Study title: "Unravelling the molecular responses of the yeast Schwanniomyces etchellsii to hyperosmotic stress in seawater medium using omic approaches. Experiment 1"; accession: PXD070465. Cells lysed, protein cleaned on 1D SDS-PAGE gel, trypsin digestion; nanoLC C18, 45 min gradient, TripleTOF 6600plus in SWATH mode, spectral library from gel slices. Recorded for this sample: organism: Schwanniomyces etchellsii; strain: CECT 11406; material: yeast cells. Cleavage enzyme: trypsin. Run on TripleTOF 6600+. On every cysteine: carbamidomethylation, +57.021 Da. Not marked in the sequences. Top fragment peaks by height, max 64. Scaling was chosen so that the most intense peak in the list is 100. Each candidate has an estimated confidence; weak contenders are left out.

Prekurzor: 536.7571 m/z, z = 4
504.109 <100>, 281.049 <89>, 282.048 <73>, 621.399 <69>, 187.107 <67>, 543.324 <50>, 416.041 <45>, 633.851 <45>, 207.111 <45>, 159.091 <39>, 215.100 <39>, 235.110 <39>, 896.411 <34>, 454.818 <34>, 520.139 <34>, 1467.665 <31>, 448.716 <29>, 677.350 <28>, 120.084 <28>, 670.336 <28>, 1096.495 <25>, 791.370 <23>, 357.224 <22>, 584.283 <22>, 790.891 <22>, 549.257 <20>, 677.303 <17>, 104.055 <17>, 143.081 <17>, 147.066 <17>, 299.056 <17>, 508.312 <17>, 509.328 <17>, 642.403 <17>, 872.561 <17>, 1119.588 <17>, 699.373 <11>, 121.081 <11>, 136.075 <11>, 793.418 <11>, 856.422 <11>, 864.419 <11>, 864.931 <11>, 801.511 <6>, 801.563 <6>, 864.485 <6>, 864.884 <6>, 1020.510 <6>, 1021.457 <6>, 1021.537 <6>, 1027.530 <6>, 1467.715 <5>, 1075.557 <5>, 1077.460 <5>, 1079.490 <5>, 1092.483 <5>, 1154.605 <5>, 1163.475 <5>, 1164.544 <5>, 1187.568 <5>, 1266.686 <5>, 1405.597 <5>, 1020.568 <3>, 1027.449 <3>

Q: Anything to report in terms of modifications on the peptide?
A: None.

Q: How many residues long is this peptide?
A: The peptide is 18 residues long.

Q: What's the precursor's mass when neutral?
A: In daltons, 2142.999, from (m/z − 1.00728) × 4.

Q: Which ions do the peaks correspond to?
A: y5 670.336; y7 896.411; y7(2+) 448.716; y9 1096.495; y10(2+) 584.283; y11(2+) 677.303; y12 1467.665; y13(2+) 790.891; y14(2+) 864.419; b2 215.100; b6 677.350; y9-NH3 1079.490; a2 187.107; imm. F 120.084; imm. W 159.091

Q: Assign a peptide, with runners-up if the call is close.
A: DVTTFLNWAAEPEHDDRK, probability 99%

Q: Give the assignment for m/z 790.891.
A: m/z 790.891: y13(2+), the last 13 residues (LNWAAEPEHDDRK), charge 2+.

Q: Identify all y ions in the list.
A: y5, y7, y9, y10, y11, y12, y13 and y14.

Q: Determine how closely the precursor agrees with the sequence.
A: Computed m/z 536.7565, giving +1.0 ppm error.